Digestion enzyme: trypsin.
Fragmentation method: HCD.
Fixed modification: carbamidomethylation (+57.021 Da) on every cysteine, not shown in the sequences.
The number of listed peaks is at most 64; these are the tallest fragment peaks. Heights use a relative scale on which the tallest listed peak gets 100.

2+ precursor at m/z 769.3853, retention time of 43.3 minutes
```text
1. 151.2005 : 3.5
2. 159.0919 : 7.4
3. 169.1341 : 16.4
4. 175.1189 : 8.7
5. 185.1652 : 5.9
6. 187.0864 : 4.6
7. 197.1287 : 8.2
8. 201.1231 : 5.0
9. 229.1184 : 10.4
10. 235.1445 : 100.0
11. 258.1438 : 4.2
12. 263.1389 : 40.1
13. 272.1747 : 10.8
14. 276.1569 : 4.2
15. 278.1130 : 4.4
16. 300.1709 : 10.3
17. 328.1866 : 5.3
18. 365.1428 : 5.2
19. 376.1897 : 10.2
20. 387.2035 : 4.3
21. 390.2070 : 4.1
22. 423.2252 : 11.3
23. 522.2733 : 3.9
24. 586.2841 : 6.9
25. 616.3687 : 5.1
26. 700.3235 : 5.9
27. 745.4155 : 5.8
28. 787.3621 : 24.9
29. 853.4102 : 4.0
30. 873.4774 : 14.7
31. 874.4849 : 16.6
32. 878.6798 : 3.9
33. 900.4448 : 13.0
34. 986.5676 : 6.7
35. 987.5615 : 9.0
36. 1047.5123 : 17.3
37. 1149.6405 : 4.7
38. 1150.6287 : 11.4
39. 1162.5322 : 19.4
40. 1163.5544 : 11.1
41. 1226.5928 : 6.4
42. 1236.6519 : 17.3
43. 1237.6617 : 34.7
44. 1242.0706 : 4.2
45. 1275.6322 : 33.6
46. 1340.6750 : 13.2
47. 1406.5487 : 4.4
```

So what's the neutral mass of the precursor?
In daltons, 1536.756, from (m/z − 1.00728) × 2.

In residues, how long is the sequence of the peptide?
12 residues.

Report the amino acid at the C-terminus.
It is lysine (K).

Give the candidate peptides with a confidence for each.
YVLDFLSNYFEK
Probability correct: 99%
Could also be: none found

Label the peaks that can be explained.
201.1231,internal-LS
229.1184,internal-LD
235.1445,a2
258.1438,y2-H2O
263.1389,b2
276.1569,y2
278.1130,internal-NY
328.1866,internal-VLD
365.1428,internal-SNY
423.2252,y3
586.2841,y4
700.3235,y5
787.3621,y6
900.4448,y7
1047.5123,y8
1162.5322,y9
1275.6322,y10
Probably co-isolated: LWSYLQELLQSR, 2+, precursor 768.42. Ions: y1 175.1189, b2 300.1709, b3 387.2035, y3 390.2070, y6 745.4155, y7 873.4774, y8 986.5676, y10 1236.6519